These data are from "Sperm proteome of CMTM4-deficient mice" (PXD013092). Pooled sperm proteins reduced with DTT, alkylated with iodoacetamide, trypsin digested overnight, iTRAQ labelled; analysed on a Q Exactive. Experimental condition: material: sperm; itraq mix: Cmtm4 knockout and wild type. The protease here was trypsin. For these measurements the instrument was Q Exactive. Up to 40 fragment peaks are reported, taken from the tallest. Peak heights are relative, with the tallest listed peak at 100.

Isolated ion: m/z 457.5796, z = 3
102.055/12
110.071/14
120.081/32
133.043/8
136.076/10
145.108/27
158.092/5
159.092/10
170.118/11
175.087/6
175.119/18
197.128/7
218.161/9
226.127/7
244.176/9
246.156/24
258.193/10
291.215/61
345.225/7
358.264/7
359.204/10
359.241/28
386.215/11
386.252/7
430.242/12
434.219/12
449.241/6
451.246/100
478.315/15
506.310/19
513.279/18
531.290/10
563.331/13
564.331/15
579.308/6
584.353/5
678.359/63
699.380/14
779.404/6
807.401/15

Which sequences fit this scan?
1. [iTRAQ4plex]-TLFGDELC[Carbamidomethyl]K[iTRAQ4plex] | 0.99

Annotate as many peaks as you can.
m/z 102.06: Imm-E
m/z 120.08: Imm-F
m/z 133.04: Imm-C(cam)
m/z 145.11: tag ion
m/z 218.16: a_1+
m/z 226.13: y_2++
m/z 246.16: b_1+
m/z 291.22: y_1+
m/z 359.24: b_2+
m/z 434.22: y_2-NH3+
m/z 451.25: y_2+
m/z 478.32: a_3+
m/z 506.31: b_3+
m/z 563.33: b_4+
m/z 564.33: y_3+
m/z 678.36: b_5+
m/z 779.40: a_6+
m/z 807.40: b_6+